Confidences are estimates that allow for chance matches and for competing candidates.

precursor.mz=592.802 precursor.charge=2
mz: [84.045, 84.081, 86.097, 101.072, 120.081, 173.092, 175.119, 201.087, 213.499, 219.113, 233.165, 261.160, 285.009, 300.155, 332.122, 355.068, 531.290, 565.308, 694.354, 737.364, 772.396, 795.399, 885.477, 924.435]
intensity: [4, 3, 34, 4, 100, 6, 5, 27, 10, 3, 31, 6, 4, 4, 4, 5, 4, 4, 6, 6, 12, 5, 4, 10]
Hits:
- FLETYGRPTT (prob. 90%)
Modifications: none; Calculated mass: 1183.5873 Da; Cleavages seen: 4 of 9; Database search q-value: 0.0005; Neutral mass: 1183.589 Da
Ions assigned:
84.045	immonium E-H2O
86.097	immonium L/I
120.081	immonium F
233.165	a2
261.160	b2
300.155	y3-H2O
531.290	y5
694.354	y6
795.399	y7
924.435	y8

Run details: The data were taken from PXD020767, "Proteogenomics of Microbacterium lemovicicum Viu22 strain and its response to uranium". The material is from Microbacterium sp. LEw-1055. Conditions of this sample: strain: Viu22. For digestion, trypsin was used. Source instrument: Q Exactive HF.